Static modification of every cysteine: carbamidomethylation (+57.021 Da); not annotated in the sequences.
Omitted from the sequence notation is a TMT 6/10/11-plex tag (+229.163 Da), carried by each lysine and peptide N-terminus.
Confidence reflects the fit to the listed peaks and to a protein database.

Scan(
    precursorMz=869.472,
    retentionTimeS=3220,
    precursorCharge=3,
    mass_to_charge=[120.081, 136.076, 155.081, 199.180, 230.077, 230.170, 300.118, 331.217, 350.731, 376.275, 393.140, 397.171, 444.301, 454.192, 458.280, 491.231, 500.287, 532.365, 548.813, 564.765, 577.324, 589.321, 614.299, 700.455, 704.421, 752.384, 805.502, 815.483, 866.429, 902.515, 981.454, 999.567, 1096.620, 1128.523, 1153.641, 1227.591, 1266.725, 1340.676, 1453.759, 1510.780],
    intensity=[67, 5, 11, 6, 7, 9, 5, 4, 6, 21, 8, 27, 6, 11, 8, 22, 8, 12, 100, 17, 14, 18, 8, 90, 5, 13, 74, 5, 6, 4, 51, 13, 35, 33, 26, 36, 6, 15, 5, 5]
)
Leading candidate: EVMYNDFVIIGPPSDPAGVK (very strong)
Elemental formula: C114[13C]8H190N24[15N]2O34S; Calculated monoisotopic mass: 2605.3868 Da; Bond coverage: 16 of 19; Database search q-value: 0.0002; From protein: Tungsten ABC transporter substrate-binding protein (DQK91_04890, A0A6P1ZKL6); Organism: Oceanidesulfovibrio marinus; Measured neutral mass: 2605.394 Da; Order not shown by the fragments: E1-V2, P16-A17, G18-V19
Assigned peaks:
m/z 120.081: F immonium
m/z 136.076: Y immonium
m/z 155.081: internal-GP
m/z 230.077: internal-ND
m/z 230.170: whole tag
m/z 300.118: internal-PSD
m/z 331.217: a1
m/z 350.731: y5^2+
m/z 376.275: y1
m/z 393.140: internal-YND
m/z 397.171: internal-PPSD
m/z 458.280: b2
m/z 500.287: y8^2+
m/z 532.365: y3
m/z 548.813: y9^2+
m/z 577.324: y10^2+
m/z 589.321: b3
m/z 700.455: y5
m/z 752.384: b4
m/z 815.483: y6
m/z 866.429: b5
m/z 902.515: y7
m/z 981.454: b6
m/z 999.567: y8
m/z 1096.620: y9
m/z 1128.523: b7
m/z 1153.641: y10
m/z 1227.591: b8
m/z 1266.725: y11
m/z 1340.676: b9
m/z 1453.759: b10
m/z 1510.780: b11

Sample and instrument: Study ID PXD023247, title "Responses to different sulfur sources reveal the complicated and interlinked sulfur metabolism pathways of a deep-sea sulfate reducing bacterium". The sample is from Oceanidesulfovibrio marinus. Experimental condition: run type: fraction series; strain: CS1; material: cells. Digestion was done with trypsin. Instrument: Q Exactive Plus, HCD.